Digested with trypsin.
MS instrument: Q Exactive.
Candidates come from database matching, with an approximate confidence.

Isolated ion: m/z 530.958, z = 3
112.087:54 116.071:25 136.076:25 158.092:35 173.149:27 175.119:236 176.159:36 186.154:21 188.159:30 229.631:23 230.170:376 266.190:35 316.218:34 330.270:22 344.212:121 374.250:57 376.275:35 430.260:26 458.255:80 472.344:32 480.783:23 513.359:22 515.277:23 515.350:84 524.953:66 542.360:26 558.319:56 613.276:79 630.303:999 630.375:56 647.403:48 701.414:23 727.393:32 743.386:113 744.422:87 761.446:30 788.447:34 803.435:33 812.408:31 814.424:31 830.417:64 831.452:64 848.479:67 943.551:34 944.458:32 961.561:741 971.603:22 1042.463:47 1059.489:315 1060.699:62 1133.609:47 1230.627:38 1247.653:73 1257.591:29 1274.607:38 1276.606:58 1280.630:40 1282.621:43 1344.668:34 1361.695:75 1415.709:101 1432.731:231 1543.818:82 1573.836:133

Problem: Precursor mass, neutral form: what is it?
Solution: From (m/z − 1.00728) × 3 we get 1589.852 Da.

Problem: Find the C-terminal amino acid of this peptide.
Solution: That is arginine (R).

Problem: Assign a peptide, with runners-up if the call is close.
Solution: [TMT6plex]-NNGDLSNDK[TMT6plex]R, probability 99%

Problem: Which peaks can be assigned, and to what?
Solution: {"175.12": "y1", "647.40": "y3", "761.45": "y4", "848.48": "y5", "961.56": "y6", "1133.61": "y8", "1247.65": "y9", "344.21": "b1", "458.26": "b2", "515.28": "b3", "630.30": "b4", "743.39": "b5", "830.42": "b6", "944.46": "b7", "1059.49": "b8", "158.09": "y1-NH3", "515.35": "y2-NH3", "630.38": "y3-NH3", "744.42": "y4-NH3", "831.45": "y5-NH3", "943.55": "y6-H2O", "1230.63": "y9-NH3", "613.28": "b4-NH3", "812.41": "b6-H2O", "1042.46": "b8-NH3", "316.22": "a1", "430.26": "a2", "524.95": "precursor-H2O^3+", "112.09": "immonium R-NH3", "230.17": "whole tag"}

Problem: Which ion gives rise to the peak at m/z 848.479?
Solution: At m/z 848.479 the ion is y5, which denotes the last 5 residues (SNDKR), charge 1+.

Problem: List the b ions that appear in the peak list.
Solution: b1, b2, b3, b4, b5, b6, b7 and b8.

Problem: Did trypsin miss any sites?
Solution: 1, after K9.

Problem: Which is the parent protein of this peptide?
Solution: Type VII secretion system protein EssB (essB, Q99WU0), residues 367 to 376.